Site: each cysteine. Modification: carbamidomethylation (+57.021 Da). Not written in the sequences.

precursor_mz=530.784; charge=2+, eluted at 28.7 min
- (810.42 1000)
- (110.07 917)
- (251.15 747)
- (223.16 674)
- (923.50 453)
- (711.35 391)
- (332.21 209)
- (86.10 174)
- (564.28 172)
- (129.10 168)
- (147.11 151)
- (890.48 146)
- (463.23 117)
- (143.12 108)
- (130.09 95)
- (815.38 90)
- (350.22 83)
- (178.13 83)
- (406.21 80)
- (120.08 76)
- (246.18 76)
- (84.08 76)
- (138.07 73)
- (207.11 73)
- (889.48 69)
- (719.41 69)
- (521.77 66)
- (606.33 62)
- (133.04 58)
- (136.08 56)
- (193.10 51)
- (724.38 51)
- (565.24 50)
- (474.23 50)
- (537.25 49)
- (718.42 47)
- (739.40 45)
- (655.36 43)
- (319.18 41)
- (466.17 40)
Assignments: y1 +K at 147.11, y2 +V at 246.18, y3 +C at 406.21, y4 +G at 463.23, y5 +T at 564.28, y6 +F at 711.35, y7 +V at 810.42, y8 +L at 923.50, b2 +HL at 251.15, b3 +V at 350.22, b6 +FTG at 655.36, b7 +C at 815.38, y1-H2O at 129.10, y1-NH3 at 130.09, b3-H2O at 332.21, b6-H2O(2+) at 319.18, a2 at 223.16, imm(K-NH3) at 84.08, imm(L/I) at 86.10, imm(H) at 110.07, imm(F) at 120.08, imm(C(cam)) at 133.04
ID: HLVFTGCVK, confident
Chemical formula: C48H77N13O12S
Calculated mass: 1059.5535 Da
Intensity explained: 83%
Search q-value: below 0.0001
Protein: Polo kinase (TGME49_252500, S8F7N5)
Precursor neutral mass: 1059.553 Da
Residues whose order the peaks leave open: none

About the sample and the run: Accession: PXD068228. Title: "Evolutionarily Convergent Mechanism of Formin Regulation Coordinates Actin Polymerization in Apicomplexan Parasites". Organism(s): Toxoplasma gondii ME49. Enzyme used for proteolysis: trypsin. The data come from Orbitrap Eclipse.